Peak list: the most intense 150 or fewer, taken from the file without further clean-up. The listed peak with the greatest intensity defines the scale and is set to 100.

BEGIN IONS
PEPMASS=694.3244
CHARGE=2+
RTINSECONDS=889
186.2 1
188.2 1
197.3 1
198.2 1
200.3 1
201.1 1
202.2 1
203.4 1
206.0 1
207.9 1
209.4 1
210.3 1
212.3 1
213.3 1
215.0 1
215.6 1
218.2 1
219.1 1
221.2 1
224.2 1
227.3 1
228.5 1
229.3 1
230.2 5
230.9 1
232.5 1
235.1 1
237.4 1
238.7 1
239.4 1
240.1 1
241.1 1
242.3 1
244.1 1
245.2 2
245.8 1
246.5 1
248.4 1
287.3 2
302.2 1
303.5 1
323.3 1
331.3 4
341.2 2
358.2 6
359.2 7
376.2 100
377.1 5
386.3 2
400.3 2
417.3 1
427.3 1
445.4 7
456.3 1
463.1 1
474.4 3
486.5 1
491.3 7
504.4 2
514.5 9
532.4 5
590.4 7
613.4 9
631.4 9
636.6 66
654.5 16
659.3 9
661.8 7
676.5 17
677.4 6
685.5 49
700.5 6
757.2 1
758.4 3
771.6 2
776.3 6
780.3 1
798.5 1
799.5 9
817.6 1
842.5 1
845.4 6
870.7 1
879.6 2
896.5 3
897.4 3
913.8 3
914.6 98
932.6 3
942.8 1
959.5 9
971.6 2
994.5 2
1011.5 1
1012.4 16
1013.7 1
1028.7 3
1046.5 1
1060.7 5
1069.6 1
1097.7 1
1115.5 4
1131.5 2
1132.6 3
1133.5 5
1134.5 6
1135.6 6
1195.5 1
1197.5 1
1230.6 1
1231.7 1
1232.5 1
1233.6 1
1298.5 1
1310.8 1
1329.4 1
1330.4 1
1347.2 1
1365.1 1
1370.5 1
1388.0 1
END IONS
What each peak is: 376.2 is y4 | 491.3 is y5 | 590.4 is y6 | 331.3 is b1 | 445.4 is b2 | 532.4 is b3 | 631.4 is b4 | 897.4 is b6 | 1012.4 is b7 | 358.2 is y4-H2O | 359.2 is y4-NH3 | 659.3 is y7-H3PO4 | 758.4 is y8-H3PO4 | 845.4 is y9-H3PO4 | 959.5 is y10-H3PO4 | 514.5 is b3-H2O | 613.4 is b4-H2O | 700.5 is b5-H3PO4 | 799.5 is b6-H3PO4 | 879.6 is b6-H2O | 914.6 is b7-H3PO4 | 971.6 is b8-H3PO4 | 1028.7 is b9-H3PO4 | 1115.5 is b10-H3PO4 | 685.5 is precursor-H2O 2+ | 377.1 is y4 iso1
Best hit: [TMT6plex]-TNSVS[Phospho]VDGGSR [55%] or [TMT6plex]-TNS[Phospho]VSVDGGSR [40%]
The fragments leave the site open.
Neutral mass: 1386.634 Da

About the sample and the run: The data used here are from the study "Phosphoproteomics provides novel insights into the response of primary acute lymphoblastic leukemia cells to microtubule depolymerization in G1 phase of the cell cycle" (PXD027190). The sample was sourced from Homo sapiens. Experimental condition: strain: ALL-5 primary acute lymphoblastic leukemia cells; material: cells (G1 phase, elutriated); health: acute lymphoblastic leukemia; medium: Iscove's Modified Dulbecco's Medium with supplements; extract: phosphopeptide enriched (TiO2 and Fe-NTA). Protein cleavage by trypsin. The spectra were recorded on Orbitrap Fusion Lumos. Fragment m/z values are accurate only to about 0.5.